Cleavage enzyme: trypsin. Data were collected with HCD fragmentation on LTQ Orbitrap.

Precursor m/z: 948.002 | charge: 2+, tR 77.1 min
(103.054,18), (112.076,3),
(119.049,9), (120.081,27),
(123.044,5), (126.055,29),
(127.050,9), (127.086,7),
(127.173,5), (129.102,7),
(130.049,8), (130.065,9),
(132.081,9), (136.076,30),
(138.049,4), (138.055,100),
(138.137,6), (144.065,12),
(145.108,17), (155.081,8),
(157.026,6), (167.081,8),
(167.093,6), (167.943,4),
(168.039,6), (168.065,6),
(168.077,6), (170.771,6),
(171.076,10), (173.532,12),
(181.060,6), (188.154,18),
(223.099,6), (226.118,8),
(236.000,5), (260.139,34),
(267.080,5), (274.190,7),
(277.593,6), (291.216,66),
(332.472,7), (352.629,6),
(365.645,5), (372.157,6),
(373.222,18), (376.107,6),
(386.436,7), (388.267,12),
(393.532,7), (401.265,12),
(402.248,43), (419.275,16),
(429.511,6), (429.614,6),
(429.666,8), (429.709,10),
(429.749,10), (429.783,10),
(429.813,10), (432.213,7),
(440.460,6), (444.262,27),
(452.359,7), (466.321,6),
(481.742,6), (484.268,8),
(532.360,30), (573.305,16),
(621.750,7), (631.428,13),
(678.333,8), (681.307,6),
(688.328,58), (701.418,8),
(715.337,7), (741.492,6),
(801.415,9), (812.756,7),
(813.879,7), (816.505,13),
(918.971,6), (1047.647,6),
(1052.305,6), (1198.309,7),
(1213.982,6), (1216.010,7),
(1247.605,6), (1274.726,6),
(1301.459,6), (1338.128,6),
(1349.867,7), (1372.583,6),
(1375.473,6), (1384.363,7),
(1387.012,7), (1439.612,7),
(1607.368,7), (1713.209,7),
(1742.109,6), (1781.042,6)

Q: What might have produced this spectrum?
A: (itraq4)-DLAEDLYDGQVLQK(itraq4) 99%

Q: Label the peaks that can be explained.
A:
  291.22 y1 +K(itraq4)
  419.28 y2 +Q
  532.36 y3 +L
  631.43 y4 +V
  816.51 y6 +GQ
  260.14 b1 +(itraq4)-D
  373.22 b2 +L
  444.26 b3 +A
  573.31 b4 +E
  688.33 b5 +D
  801.42 b6 +L
  274.19 y1-NH3
  401.27 y2-H2O
  402.25 y2-NH3
  136.08 imm(Y)
  145.11 intact tag